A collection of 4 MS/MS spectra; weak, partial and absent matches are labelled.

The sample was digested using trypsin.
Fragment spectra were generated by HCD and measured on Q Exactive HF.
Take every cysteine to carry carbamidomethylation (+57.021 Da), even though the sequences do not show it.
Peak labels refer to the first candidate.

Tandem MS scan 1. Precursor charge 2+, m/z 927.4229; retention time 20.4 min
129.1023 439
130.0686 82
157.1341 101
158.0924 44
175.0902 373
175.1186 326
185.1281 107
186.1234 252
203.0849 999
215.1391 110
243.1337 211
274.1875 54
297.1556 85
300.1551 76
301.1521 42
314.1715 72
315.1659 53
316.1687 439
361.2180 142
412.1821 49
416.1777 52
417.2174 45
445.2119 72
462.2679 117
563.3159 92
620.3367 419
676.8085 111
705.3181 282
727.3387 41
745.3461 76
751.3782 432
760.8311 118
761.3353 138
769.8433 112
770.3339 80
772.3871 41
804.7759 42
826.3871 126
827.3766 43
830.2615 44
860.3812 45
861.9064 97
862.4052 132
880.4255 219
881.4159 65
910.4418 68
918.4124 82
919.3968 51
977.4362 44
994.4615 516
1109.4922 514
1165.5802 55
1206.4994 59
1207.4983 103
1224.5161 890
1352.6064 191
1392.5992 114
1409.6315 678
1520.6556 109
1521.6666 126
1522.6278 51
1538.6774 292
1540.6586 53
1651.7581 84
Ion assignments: 175.1186 is y_1; 274.1875 is y_2; 361.2180 is y_3; 462.2679 is y_4; 563.3159 is y_5; 620.3367 is y_6; 751.3782 is y_7; 880.4255 is y_8; 994.4615 is y_9; 1109.4922 is y_10; 1224.5161 is y_11; 1352.6064 is y_12; 676.8085 is y_12²⁺; 1409.6315 is y_13; 705.3181 is y_13²⁺; 1538.6774 is y_14; 769.8433 is y_14²⁺; 1651.7581 is y_15; 826.3871 is y_15²⁺; 861.9064 is y_16²⁺; 203.0849 is b_2; 316.1687 is b_3; 445.2119 is b_4; 860.3812 is b_8; 158.0924 is y_1-NH3; 862.4052 is y_8-H2O; 977.4362 is y_9-NH3; 1206.4994 is y_11-H2O; 1207.4983 is y_11-NH3; 1520.6556 is y_14-H2O; 760.8311 is y_14-H2O²⁺; 761.3353 is y_14-NH3²⁺; 727.3387 is b_7-H2O; 175.0902 is a_2; 417.2174 is a_4; 918.4124 is precursor-H2O²⁺; 157.1341 is internal AL-CO; 185.1281 is internal AL; 186.1234 is internal GK; 215.1391 is internal LE-CO; 243.1337 is internal LE; 297.1556 is internal EGK-H2O; 300.1551 is internal LEG; 301.1521 is internal GKD; 314.1715 is internal ALE; 315.1659 is internal EGK; 416.1777 is internal GKDD; 1521.6666 is y_14-H2O 13C
Leading candidate: MALEGKDDNEMGTTSVR (99%)
Order not shown by the fragments: none

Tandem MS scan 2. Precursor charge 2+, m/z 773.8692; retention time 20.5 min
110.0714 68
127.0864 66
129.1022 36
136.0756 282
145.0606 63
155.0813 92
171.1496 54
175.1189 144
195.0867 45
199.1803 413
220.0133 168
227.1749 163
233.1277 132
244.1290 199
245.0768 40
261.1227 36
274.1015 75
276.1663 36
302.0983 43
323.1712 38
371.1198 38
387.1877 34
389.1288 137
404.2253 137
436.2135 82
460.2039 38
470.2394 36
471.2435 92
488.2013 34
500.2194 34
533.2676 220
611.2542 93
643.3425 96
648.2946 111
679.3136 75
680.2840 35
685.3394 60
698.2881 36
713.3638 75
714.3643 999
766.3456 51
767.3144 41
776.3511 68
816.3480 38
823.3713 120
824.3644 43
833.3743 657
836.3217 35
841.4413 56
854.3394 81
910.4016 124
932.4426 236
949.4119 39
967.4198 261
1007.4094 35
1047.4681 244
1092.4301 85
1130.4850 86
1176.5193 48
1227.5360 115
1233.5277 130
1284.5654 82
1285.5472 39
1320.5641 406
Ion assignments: 175.1189 is y_1; 276.1663 is y_2; 404.2253 is y_4; 533.2676 is y_5; 648.2946 is y_6; 776.3511 is y_7; 833.3743 is y_8; 932.4426 is y_9; 1047.4681 is y_10; 1176.5193 is y_11; 1233.5277 is y_12; 1320.5641 is y_13; 227.1749 is b_2; 714.3643 is b_7; 816.3480 is y_8-NH3; 199.1803 is a_2; 145.0606 is internal SG; 245.0768 is internal ED; 274.1015 is internal SGE; 302.0983 is internal GED; 387.1877 is internal LSGE; 389.1288 is internal SGED
Leading candidate: LLSGEDVGQDEGATR (99%)
Order not shown by the fragments: G12-A13

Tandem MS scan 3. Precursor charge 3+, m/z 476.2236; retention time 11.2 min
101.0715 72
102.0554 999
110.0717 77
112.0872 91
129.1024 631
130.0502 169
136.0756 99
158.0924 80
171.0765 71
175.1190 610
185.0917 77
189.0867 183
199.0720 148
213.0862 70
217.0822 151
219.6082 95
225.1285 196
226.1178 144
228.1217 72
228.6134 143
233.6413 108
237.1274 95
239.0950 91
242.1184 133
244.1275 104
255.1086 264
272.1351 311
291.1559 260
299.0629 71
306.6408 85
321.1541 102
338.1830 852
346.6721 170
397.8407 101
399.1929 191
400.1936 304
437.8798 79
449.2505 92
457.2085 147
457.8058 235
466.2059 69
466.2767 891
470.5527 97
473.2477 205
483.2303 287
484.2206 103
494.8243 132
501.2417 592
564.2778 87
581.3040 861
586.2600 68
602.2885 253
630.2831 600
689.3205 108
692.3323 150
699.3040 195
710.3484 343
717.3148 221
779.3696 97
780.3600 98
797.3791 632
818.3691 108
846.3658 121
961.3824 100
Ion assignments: 175.1190 is y_1; 564.2778 is y_4; 692.3323 is y_5; 346.6721 is y_5²⁺; 779.3696 is y_6; 101.0715 is a_1; 158.0924 is a_2; 102.0554 is immonium E; 112.0872 is immonium R-NH3
Leading candidate: QGFWESQM[Oxidation]ELR (30%)

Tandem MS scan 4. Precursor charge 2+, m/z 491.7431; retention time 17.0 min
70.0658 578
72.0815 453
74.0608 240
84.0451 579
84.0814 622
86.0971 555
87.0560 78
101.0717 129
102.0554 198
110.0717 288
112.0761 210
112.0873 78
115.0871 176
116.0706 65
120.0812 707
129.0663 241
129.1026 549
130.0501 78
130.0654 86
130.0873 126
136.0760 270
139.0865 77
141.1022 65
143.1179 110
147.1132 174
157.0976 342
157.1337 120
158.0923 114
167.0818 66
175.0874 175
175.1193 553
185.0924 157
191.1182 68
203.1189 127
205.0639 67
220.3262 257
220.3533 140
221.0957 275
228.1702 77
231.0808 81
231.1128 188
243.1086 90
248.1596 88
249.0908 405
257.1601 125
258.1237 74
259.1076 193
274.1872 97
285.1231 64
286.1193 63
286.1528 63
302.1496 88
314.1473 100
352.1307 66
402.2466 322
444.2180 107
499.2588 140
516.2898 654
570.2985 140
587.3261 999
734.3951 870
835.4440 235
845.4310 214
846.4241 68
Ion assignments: none
Leading candidate: no reliable match